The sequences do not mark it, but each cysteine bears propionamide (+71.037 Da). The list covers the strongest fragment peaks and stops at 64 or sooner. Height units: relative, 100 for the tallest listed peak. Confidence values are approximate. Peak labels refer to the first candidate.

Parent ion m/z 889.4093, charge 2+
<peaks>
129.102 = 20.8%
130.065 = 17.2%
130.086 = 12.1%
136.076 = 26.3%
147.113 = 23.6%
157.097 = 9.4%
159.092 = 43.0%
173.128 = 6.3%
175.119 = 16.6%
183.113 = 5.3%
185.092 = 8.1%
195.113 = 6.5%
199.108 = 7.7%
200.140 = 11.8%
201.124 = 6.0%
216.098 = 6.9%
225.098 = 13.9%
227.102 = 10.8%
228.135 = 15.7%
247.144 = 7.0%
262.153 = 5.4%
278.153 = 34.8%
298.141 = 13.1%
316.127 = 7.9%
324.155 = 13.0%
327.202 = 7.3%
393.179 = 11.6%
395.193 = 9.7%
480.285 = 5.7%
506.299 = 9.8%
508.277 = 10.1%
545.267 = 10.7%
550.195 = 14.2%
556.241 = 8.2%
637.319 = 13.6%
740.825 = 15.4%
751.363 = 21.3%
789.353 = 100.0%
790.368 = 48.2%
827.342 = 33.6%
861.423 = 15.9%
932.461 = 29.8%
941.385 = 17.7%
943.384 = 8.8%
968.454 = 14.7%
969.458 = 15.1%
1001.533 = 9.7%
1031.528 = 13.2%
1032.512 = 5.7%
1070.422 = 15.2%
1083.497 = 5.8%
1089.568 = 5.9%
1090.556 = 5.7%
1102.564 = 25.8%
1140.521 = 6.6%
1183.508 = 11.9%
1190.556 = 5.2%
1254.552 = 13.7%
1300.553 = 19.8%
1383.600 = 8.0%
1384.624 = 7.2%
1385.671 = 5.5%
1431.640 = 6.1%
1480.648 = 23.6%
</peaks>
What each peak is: 147.113 [y1 +K]; 278.153 [y2 +M]; 393.179 [y3 +D]; 556.241 [y4 +Y]; 827.342 [y6 +PC]; 941.385 [y7 +N]; 1070.422 [y8 +E]; 1183.508 [y9 +L]; 1254.552 [y10 +A]; 1383.600 [y11 +E]; 1480.648 [y12 +P]; 740.825 [y12(2+)]; 789.353 [y13(2+) +P]; 201.124 [b2 +IS]; 129.102 [y1-H2O]; 130.086 [y1-NH3]; 183.113 [b2-H2O]; 173.128 [a2]; 298.141 [PEA internal]; 324.155 [PPE internal]; 395.193 [PPEA internal]; 508.277 [PPEAL internal]; 550.195 [PCYD internal]; 637.319 [PPEALE internal]; 136.076 [imm. Y]
Proposed peptide: ISPPEALENPCYDMK
Certainty: very high
Modifications: only the fixed ones
Formula: C77H120N18O26S2
Precursor error: -1.2 ppm
Intensity explained: 48%
Bond coverage: 12 of 14
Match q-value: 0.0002
Source protein: Integrin beta-3 (ITGB3, P05106)
Protein positions: 193-207
Precursor neutral mass: 1776.804 Da

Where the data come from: Organism(s): Homo sapiens. Sample conditions: material: cerebral thrombus; clinical group: acute ischemic stroke with large vessel occlusion; treatment: mechanical thrombectomy; extract: gel portion 130-40 kDa, in-gel tryptic digest. The protein sample was treated with trypsin for digestion. The instrument was Q Exactive, and the fragmentation method was HCD.